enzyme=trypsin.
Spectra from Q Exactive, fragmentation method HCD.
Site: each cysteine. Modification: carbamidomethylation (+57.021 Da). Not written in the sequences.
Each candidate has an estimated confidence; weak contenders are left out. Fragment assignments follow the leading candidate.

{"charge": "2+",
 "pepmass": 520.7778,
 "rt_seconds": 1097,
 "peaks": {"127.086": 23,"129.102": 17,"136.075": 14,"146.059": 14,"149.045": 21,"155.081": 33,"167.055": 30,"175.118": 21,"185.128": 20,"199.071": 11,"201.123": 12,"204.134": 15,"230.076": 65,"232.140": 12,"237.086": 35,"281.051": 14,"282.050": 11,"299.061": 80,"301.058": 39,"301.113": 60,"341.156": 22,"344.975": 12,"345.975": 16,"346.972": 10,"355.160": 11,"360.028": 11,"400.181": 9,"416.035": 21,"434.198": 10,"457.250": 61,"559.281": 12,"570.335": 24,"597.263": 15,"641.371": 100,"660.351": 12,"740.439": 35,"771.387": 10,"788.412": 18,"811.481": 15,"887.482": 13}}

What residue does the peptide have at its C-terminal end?
R, that is, arginine.

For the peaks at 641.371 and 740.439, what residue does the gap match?
The gap equals 99.068 and corresponds to valine (V), which has a residue mass of 99.068.

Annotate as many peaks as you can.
[(175.118, "y(1)"), (232.140, "y(2)"), (457.250, "y(5)"), (570.335, "y(6)"), (641.371, "y(7)"), (740.439, "y(8)"), (811.481, "y(9)"), (230.076, "b(2)"), (301.113, "b(3)"), (400.181, "b(4)"), (185.128, "internal-AL")]

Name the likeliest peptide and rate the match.
DNAVALPAGGR
How sure: 99%

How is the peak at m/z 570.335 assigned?
m/z 570.335 represents y(6), namely the last 6 residues (LPAGGR), charge 1+.

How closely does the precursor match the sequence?
theoretical_mz=520.7778; error=0.0 ppm.

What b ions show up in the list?
b2, b3 and b4.